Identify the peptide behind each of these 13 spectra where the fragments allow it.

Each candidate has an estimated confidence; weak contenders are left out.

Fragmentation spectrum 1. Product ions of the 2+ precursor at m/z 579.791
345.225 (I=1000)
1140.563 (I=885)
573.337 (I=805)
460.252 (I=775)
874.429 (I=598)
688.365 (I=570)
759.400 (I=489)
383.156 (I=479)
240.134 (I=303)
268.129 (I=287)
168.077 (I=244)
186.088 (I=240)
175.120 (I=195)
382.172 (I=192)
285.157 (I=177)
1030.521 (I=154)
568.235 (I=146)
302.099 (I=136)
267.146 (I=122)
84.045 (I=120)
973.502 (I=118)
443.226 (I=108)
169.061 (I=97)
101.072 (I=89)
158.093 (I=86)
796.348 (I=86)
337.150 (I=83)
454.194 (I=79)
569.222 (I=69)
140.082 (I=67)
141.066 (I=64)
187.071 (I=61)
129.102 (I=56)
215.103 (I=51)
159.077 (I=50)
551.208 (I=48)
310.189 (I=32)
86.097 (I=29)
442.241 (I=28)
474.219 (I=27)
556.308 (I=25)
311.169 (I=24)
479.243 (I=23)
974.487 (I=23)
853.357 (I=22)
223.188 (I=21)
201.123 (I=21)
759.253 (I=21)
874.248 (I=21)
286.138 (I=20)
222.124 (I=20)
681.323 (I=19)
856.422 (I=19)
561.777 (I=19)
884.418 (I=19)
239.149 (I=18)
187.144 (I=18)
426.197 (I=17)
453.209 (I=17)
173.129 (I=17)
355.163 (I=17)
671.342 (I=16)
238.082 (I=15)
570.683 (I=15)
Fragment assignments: -
Top hit: none found

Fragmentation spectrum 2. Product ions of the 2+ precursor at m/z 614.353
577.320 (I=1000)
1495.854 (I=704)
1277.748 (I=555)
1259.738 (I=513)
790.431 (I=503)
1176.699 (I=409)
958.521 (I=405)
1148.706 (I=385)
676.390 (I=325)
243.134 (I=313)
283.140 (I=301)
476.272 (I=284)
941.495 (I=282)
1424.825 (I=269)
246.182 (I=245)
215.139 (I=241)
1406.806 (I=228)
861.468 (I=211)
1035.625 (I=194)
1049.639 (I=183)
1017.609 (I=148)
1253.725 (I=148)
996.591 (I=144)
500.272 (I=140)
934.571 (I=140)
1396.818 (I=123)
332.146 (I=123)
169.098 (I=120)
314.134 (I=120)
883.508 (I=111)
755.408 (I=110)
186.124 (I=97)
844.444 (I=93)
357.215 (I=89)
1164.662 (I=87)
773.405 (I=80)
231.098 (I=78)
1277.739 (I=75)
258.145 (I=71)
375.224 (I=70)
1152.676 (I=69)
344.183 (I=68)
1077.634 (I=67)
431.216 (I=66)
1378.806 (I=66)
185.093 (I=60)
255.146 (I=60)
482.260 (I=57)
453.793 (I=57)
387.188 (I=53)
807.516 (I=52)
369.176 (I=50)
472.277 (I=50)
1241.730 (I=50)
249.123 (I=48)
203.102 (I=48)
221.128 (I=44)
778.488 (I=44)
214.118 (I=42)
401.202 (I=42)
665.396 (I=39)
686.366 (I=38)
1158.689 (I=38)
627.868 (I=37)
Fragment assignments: -
Top hit: not identified

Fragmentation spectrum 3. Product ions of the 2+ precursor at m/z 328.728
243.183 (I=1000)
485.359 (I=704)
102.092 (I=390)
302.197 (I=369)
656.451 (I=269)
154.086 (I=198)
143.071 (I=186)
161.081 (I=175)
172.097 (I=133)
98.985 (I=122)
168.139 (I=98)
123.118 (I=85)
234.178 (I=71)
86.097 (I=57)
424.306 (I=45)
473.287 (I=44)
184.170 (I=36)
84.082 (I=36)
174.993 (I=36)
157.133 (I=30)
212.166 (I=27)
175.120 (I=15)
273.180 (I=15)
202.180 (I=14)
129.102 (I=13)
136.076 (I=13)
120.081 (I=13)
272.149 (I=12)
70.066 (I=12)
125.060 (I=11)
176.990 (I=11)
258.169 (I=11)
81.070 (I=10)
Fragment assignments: -
Top hit: no reliable match

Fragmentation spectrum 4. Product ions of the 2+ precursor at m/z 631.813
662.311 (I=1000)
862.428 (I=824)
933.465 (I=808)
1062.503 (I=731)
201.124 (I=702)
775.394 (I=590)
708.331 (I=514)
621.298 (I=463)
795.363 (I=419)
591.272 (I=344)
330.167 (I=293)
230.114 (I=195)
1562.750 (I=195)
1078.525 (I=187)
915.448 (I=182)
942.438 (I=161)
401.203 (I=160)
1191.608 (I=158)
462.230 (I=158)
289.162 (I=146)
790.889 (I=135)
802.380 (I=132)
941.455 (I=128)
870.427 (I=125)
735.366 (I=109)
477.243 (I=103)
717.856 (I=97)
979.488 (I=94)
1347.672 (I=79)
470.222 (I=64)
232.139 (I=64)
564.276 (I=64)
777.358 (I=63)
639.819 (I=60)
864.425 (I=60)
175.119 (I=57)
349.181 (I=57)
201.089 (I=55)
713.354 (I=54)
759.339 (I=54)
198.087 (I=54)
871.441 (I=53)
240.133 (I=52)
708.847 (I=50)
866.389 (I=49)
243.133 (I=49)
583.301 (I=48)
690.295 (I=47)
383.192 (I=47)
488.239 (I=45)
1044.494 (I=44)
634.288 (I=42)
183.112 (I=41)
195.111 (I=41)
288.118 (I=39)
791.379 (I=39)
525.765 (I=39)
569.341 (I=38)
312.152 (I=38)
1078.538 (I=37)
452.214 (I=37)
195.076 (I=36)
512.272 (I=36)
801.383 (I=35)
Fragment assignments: -
Top hit: no reliable match

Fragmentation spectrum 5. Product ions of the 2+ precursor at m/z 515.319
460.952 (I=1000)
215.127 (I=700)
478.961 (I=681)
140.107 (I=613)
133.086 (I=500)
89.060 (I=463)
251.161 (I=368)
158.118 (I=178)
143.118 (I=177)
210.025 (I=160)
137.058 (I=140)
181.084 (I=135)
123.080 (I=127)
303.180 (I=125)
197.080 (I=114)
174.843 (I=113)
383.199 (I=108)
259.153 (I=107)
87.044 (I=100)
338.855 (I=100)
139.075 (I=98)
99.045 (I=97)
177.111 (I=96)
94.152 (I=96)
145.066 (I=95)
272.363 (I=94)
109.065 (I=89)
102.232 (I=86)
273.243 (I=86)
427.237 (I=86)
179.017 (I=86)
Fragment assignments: -
Top hit: unidentified

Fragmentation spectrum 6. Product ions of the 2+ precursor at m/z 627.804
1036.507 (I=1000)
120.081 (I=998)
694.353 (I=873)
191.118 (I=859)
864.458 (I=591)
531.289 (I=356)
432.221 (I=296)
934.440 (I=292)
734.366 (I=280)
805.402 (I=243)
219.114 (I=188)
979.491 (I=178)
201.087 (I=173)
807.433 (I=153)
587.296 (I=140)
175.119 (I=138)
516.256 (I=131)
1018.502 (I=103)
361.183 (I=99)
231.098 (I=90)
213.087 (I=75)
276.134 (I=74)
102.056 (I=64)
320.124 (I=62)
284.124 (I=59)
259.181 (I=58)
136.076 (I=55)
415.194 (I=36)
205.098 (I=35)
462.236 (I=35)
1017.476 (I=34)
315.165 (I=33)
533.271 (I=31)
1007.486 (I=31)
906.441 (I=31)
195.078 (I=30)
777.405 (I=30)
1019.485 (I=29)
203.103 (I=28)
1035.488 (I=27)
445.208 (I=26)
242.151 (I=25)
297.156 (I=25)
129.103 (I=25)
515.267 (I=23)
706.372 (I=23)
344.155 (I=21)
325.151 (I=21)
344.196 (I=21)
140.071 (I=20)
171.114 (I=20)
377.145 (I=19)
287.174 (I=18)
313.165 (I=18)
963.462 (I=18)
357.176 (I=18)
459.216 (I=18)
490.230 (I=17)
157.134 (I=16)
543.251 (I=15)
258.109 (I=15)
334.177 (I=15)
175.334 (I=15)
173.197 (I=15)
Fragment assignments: -
Top hit: unassigned

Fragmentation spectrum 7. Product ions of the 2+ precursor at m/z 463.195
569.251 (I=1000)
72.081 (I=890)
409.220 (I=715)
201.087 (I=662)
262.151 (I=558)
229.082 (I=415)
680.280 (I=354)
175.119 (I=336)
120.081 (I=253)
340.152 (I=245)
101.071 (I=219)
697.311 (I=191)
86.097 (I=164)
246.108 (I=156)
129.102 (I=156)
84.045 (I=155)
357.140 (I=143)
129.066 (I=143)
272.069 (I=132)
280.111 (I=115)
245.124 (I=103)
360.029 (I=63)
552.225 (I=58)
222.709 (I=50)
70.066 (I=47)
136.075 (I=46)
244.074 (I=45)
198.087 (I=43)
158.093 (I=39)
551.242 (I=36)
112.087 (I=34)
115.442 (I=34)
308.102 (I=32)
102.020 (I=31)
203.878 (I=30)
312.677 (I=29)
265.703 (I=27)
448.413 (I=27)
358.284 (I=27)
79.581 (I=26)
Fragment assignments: -
Top hit: unidentified

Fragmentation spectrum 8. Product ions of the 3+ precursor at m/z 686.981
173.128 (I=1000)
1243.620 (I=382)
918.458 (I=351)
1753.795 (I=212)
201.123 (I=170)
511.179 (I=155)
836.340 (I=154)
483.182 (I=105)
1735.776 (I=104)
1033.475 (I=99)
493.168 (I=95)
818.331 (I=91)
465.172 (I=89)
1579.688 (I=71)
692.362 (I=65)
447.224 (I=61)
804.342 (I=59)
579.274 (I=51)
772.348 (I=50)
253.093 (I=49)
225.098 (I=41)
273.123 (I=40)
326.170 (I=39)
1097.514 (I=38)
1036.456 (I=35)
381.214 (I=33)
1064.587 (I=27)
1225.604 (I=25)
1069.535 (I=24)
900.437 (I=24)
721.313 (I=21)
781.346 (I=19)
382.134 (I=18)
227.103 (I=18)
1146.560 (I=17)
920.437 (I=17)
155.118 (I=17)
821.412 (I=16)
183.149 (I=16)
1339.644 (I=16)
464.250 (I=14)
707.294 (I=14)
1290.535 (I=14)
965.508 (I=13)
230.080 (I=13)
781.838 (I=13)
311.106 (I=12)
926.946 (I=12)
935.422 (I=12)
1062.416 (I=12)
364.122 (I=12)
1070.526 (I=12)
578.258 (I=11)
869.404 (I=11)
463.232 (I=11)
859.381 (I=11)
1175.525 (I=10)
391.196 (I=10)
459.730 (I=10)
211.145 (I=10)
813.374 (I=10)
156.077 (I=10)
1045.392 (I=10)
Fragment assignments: -
Top hit: no reliable match

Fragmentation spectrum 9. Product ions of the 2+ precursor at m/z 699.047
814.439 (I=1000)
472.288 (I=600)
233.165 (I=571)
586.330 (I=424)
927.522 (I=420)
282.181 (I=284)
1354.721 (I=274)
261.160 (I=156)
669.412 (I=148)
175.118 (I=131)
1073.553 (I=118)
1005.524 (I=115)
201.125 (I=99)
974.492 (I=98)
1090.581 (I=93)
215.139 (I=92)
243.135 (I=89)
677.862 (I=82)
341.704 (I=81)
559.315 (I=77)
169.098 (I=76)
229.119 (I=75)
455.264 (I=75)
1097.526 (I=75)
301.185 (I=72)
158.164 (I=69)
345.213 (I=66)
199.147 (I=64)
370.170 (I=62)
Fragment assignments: -
Top hit: no confident match

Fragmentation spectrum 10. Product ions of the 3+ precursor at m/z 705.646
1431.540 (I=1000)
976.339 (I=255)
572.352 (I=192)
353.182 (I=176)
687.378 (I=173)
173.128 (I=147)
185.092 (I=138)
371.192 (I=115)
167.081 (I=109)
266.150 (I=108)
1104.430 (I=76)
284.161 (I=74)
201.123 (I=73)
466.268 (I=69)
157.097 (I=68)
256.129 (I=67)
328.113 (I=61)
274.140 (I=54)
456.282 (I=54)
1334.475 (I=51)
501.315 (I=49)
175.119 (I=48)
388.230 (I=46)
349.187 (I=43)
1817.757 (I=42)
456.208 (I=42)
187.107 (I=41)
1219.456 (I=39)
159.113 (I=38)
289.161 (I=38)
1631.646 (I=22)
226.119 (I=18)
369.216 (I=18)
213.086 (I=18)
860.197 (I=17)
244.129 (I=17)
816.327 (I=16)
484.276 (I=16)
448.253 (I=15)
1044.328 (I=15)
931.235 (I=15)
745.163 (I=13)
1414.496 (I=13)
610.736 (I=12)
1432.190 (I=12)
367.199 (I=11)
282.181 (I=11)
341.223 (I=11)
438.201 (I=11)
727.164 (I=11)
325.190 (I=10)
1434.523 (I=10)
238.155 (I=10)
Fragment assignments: 175.119 -> y1; 1631.646 -> y13; 816.327 -> y13(2+); 187.107 -> b2; 284.161 -> b3; 484.276 -> b5; 266.150 -> b3-18; 466.268 -> b5-18; 159.113 -> a2; 456.282 -> a5
Top hit: SVPVTEPFYAEDDEDVM(+15.99)R
ID confidence: 50%

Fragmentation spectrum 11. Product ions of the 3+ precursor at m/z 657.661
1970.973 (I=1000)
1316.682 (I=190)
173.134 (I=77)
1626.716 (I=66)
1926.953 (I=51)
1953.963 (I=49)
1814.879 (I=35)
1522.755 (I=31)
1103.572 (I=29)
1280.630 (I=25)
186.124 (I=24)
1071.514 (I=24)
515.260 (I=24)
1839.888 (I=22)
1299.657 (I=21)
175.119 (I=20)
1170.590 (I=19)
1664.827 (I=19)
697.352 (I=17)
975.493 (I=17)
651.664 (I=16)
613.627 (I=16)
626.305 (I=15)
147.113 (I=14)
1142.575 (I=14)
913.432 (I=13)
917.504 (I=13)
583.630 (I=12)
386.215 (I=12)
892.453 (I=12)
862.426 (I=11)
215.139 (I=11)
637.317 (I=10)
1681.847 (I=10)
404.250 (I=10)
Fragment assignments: -
Top hit: no peptide assigned

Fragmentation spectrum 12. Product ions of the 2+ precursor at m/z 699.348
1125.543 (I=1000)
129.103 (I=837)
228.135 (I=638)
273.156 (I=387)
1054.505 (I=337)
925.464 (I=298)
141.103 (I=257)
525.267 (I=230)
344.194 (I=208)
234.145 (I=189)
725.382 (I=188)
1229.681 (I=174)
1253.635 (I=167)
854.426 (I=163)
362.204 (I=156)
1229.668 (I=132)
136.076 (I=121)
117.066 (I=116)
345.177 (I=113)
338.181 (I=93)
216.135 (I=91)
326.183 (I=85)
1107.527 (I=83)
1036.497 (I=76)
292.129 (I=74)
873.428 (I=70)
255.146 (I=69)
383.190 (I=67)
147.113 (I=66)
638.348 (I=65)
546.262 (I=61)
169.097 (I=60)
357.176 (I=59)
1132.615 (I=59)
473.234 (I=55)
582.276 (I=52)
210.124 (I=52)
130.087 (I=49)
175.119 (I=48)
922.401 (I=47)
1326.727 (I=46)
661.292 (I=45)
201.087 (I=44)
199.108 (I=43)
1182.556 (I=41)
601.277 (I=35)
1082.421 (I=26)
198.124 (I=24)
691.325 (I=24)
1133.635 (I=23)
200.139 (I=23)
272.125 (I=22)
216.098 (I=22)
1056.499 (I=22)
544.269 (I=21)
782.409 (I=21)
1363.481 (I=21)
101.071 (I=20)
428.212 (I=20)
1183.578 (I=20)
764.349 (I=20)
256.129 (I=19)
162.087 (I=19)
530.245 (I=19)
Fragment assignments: -
Top hit: unknown

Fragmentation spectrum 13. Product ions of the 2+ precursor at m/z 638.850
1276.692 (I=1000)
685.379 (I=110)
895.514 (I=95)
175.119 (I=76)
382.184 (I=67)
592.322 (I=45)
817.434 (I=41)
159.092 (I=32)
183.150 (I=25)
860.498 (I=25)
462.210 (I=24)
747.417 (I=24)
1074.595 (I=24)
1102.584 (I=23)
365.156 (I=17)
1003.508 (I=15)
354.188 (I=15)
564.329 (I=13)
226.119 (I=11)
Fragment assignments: 175.119 -> y1; 1003.508 -> b9; 1102.584 -> b10; 1276.692 -> parent
Top hit: RGFFNANPVVR
ID confidence: 60%

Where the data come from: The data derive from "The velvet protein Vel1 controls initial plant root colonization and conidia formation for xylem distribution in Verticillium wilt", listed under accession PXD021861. The sample originates from Verticillium dahliae JR2. Mycelium grown 72 h in potato dextrose medium; lysate GFP-Trap pull-down, glycine elution, chloroform-methanol precipitation, RapiGest, trypsin digestion, StageTip cleanup; nanoLC on PepMap C18 50 cm column, Q Exactive HF, HCD, label-free quantification. The protease here was trypsin. Analysis was carried out on Q Exactive HF. These are deconvoluted peaks, so an ion of higher charge, the precursor included, can appear at its 1+ m/z.